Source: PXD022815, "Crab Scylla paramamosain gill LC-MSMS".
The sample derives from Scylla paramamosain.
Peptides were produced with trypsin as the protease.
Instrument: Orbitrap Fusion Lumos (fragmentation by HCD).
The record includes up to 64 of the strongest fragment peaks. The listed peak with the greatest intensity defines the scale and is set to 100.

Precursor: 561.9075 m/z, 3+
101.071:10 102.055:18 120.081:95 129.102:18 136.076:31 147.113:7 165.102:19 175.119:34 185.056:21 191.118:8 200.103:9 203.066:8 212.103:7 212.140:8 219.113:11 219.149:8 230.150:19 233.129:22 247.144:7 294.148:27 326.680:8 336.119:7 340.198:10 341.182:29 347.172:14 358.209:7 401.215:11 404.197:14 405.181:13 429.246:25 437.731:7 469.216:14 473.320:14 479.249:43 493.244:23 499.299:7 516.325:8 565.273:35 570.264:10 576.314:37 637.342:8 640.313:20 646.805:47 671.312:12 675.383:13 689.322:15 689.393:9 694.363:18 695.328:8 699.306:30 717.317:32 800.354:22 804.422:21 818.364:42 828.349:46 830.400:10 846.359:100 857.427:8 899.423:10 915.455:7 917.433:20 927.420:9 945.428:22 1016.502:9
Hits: {"DDPYGDM(+15.99)YGPRPER": "60%"}
Measured neutral mass: 1682.701 Da
Identified fragments:
* 102.055 = imm E
* 136.076 = imm Y
* 175.119 = y1
* 203.066 = a2
* 401.215 = y3
* 437.731 = y7++
* 637.342 = y5-NH3
* 694.363 = y6-NH3
* 857.427 = y7-NH3
Another precursor seems to contribute: ESNRTEEVVFAQM(+15.99)K/3 at m/z 561.94, with y1 147.113, y2 294.148, y4 493.244, y5 640.313, b6 717.317, b7 846.359, b8 945.428